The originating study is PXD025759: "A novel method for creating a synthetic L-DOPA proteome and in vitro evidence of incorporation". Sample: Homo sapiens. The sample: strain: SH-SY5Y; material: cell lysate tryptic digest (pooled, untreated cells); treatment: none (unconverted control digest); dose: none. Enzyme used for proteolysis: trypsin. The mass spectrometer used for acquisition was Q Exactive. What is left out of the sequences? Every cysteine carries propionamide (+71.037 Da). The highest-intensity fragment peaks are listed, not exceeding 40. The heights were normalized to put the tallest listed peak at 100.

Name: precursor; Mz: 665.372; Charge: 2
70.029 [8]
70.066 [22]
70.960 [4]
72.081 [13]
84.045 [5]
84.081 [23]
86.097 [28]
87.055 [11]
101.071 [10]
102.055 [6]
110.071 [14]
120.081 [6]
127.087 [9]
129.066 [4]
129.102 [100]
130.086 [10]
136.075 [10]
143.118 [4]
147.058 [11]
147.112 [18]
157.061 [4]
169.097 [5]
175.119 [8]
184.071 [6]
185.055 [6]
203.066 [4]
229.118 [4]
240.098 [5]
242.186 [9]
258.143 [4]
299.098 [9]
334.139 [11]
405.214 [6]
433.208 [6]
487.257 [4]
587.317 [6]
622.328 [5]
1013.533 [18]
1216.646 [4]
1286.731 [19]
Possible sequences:
1. LKDDEVAQLK[Carbamyl]K (confidence 35%)
Neutral mass: 1328.729 Da
Ions assigned:
72.081 immonium V
84.045 immonium E-H2O
84.081 immonium K-NH3
86.097 immonium L/I
101.071 immonium Q
102.055 immonium E
129.102 y1-H2O+
130.086 y1-NH3+
147.112 y1+
242.186 b2+
1216.646 y10+